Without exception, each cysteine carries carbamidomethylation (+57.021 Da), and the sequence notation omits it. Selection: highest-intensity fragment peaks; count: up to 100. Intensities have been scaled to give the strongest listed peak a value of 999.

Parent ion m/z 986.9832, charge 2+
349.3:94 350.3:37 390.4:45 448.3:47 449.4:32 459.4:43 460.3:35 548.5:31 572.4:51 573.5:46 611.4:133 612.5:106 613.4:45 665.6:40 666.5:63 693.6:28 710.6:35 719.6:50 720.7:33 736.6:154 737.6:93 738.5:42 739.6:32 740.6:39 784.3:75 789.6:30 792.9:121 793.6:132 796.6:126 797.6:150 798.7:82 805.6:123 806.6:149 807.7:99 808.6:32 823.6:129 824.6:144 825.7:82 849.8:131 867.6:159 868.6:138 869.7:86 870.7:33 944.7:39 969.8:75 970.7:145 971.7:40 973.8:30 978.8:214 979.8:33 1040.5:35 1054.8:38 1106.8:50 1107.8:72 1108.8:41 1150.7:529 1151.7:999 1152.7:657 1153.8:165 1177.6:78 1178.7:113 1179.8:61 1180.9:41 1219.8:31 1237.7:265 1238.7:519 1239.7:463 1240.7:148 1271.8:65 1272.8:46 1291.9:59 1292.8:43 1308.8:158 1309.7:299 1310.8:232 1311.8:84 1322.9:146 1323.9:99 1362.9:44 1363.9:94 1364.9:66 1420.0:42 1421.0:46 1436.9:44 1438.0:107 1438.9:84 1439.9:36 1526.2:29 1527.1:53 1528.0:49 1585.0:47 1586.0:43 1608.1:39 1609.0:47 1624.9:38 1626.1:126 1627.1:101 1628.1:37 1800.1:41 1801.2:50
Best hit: LYIFQASPADAGQYVCR(me) (0.90)
Modified residues: methylation on R17
Chemical formula: C89H133N23O26S
Error: +0.3 ppm
From protein: Basement membrane-specific heparan sulfate proteoglycan core protein (HSPG2, P98160)
Position in protein: 2296-2312
Organism: Homo sapiens
Measured neutral mass: 1971.952 Da
Fragment annotation: 349.3 is y(2); 448.3 is y(3); 611.4 is y(4); 796.6 is y(6); 867.6 is y(7); 1150.7 is y(10); 1237.7 is y(11); 1308.8 is y(12); 1436.9 is y(13); 390.4 is b(3); 665.6 is b(5); 736.6 is b(6); 823.6 is b(7); 1106.8 is b(10); 1177.6 is b(11); 1362.9 is b(13); 1624.9 is b(15); 719.6 is b(6)-NH3; 805.6 is b(7)-H2O; 806.6 is b(7)-NH3; 973.8 is b(9)-H2O; 737.6 is b(6) M+1; 807.7 is b(7)-NH3 M+1

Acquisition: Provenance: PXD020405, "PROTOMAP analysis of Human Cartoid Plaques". The material is from Homo sapiens. Conditions of this sample: material: carotid atherosclerotic plaque tissue; clinical group: carotid atherosclerosis; method: SDS-PAGE in-gel tryptic digest, label-free LC-MS/MS; fraction: gel band 2. The peptides result from digestion with trypsin. Fragmentation | CID. Expect fragment mass errors of up to 0.5 m/z.